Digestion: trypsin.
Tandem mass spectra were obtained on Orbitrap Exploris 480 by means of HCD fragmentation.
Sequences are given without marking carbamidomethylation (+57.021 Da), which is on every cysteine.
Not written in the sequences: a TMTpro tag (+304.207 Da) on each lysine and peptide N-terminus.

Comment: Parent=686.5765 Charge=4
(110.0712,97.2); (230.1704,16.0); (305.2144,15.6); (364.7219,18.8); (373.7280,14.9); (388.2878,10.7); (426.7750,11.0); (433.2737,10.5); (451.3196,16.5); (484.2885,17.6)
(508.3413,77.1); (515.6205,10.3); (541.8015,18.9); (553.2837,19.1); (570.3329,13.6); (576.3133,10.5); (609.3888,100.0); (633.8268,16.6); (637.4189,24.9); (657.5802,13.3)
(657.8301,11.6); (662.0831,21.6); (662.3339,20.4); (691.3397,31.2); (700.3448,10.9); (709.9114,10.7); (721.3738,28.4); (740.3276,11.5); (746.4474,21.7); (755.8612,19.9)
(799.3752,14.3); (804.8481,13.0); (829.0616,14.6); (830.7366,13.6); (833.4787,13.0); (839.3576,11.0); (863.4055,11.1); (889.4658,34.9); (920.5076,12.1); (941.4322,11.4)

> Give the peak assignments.
451.3196 = y1 +K | 508.3413 = y2 +G | 609.3888 = y3 +T | 746.4474 = y4 +H | 373.7280 = y4++ | 833.4787 = y5 +S | 920.5076 = y6 +S | 426.7750 = b2++ +KD | 484.2885 = b3++ +D | 541.8015 = b4++ +D | 740.3276 = b7++ +S(+79.97)DD | 804.8481 = b8++ +E | 364.7219 = y4-H2O++ | 576.3133 = b5-H3PO4++ | 633.8268 = b6-H3PO4++ | 691.3397 = b7-H3PO4++ | 755.8612 = b8-H3PO4++ | 799.3752 = b9-H3PO4++ | 839.3576 = b9-H2O++ | 863.4055 = b10-H3PO4++ | 662.0831 = p-H3PO4++++ | 110.0712 = Imm-H | 305.2144 = intact tag | 662.3339 = p-H3PO4++++ isotope

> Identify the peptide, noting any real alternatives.
KDDDS(+79.97)DDESQSSHTGK, probability 99%